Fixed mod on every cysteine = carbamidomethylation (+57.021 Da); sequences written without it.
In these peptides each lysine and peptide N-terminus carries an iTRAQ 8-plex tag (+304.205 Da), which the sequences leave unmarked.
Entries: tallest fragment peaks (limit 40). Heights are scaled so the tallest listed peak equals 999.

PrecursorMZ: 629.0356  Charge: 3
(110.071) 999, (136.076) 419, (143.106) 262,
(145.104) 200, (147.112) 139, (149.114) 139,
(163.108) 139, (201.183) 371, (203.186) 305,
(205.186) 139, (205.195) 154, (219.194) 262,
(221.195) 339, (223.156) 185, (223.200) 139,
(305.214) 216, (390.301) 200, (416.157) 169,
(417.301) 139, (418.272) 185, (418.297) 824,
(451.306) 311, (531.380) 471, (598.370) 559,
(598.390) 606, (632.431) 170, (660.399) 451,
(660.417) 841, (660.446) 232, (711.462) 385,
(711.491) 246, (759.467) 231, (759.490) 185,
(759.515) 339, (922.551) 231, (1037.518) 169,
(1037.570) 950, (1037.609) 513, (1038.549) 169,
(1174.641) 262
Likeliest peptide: LLEVYDHLFK
ID confidence: very strong, 99%
Lower-ranked matches: none
Modified residues: only the fixed ones; Elemental formula: C76[13C]14H141N19[15N]2O22; Calculated monoisotopic mass: 1884.0970 Da; Share of listed intensity explained: 52%; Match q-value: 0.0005; From protein: Nucleoporin 155 (NUP155, A0ABI7ZY25); Observed mass: 1884.085 Da
Peak identities:
y2 598.390
y3 711.462
b1 418.297
b2 531.380
b3 660.417
b4 759.490
b5 922.551
b6 1037.570
b7 1174.641
a1 390.301
a3 632.431
int. YDH 416.157
imm(H) 110.071
imm(Y) 136.076
cleaved tag 305.214

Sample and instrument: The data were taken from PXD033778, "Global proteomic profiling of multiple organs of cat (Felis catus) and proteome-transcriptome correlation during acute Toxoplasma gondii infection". The origin of the sample is Felis catus. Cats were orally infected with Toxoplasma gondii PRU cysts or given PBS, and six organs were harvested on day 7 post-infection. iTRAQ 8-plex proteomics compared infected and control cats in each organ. Sample conditions: time: 7 days post-infection. Digest: trypsin. The experiment used TripleTOF 5600 as its mass spectrometer.